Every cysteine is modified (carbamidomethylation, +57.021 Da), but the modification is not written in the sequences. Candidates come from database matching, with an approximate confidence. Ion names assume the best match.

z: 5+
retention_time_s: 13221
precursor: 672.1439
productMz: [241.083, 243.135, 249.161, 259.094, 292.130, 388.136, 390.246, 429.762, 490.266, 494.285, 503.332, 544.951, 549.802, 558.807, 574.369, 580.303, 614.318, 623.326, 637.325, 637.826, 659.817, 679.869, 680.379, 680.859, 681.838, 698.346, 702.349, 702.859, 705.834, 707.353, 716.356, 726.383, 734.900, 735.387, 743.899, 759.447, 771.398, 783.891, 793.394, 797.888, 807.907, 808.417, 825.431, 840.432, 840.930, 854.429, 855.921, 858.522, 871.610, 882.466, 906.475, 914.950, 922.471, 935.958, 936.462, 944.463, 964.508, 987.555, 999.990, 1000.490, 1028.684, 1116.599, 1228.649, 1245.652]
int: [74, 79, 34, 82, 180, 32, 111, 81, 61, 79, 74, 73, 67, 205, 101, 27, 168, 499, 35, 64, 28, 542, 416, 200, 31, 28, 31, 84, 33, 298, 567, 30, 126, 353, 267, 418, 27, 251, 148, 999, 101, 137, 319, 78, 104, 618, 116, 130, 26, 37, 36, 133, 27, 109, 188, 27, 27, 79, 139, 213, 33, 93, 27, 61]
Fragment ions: int(EE-H2O) 241.083 | int(IE) 243.135 | int(EE) 259.094 | int(YQ) 292.130 | int(EEE) 388.136 | y3 390.246 | y8²⁺ 429.762 | y9²⁺ 494.285 | y4 503.332 | y10-H2O²⁺ 549.802 | y10²⁺ 558.807 | y5 574.369 | y11-H2O²⁺ 614.318 | y11²⁺ 623.326 | b11²⁺ 637.325 | y12²⁺ 679.869 | b13-H2O²⁺ 707.353 | b13²⁺ 716.356 | y13-H2O²⁺ 734.900 | y13-NH3²⁺ 735.387 | y13²⁺ 743.899 | y7 759.447 | b14²⁺ 797.888 | y14²⁺ 825.431 | b15²⁺ 854.429 | y8 858.522 | b16²⁺ 935.958 | b16²⁺+i 936.462 | y9 987.555 | b17²⁺ 999.990 | b17²⁺+i 1000.490 | y10 1116.599 | y11 1245.652
Leading candidate: IAIDTGFRHFDSAYLYQIEEEVGQAIRSK
Certainty: almost certain
Not ruled out: none
PTMs: none
Elemental formula: C151H230N40O47
Calculated monoisotopic mass: 3355.6837 Da
Precursor mass error: -0.2 ppm
Bond coverage: 14 of 28
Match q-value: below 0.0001
Organism: Mus musculus
Neutral mass: 3355.683 Da
Residues whose order the peaks leave open: I1-D11, S12-A13, G23-Q24, R27-K29

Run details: Sampled organism(s): Mus musculus. Sample conditions: material: primary hepatocytes; genotype: liver-specific Cluh knockout. Proteins were digested with trypsin. Instrument: Q Exactive, HCD.